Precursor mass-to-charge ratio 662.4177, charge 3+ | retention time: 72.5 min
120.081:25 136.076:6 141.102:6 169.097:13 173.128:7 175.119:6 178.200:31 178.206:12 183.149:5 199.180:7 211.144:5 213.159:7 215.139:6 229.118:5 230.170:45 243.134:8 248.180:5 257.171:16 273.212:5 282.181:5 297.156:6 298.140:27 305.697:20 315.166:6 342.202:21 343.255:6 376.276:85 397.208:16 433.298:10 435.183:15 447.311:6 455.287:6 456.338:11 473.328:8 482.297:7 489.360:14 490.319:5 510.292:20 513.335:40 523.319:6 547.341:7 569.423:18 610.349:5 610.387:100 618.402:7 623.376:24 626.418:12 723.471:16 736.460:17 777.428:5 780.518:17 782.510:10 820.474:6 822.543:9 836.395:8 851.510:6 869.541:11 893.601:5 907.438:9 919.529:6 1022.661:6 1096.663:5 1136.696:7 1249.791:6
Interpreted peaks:
m/z 610.387: y3
m/z 376.276: y1
m/z 230.170: cleaved tag
m/z 513.335: y2
m/z 298.140: int. PAE
m/z 623.376: b6
m/z 342.202: int. EVL
m/z 510.292: b5
m/z 305.697: y3^2
m/z 736.460: b7
m/z 723.471: y4
m/z 257.171: y2^2
m/z 397.208: int. PAEV
m/z 169.097: int. PA
m/z 822.543: y5
m/z 1136.696: y8
m/z 482.297: a5
m/z 213.159: int. VL
m/z 1022.661: y7
m/z 455.287: int. EVLI
m/z 315.166: int. LNS
m/z 297.156: int. LNS-H2O
m/z 1249.791: y9
m/z 141.102: int. PA-CO
m/z 282.181: b3
m/z 183.149: a2
m/z 211.144: b2
m/z 229.118: int. EV
Leading candidate: IPAEVLILNSIVLPHK[TMT6plex]
Assignment confidence: secure, 99%
Formula: C91[13C]4H162N21[15N]O23
Monoisotopic mass: 1984.2288 Da
Precursor error: +1.3 ppm
Bonds covered: 12 of 15
Protein match: Mannose-1-phosphate guanylyltransferase regulatory subunit alpha (Gmppa, Q922H4)
Taxon: Mus musculus
Neutral mass: 1984.231 Da
Order not fixed by the main ion series: I1-P2, E4-V5, S10-I11

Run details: The sample under study is from Mus musculus. The sample: run type: fraction series; material: liver; genotype: Hlcs floxed; time: 24 h fasted; tmt mix: eGFP-injected control and iCre-injected Hlcs liver knockout; fraction: 12. Protein digestion was performed with trypsin. Fragment spectra were generated by HCD and measured on Orbitrap Fusion Lumos.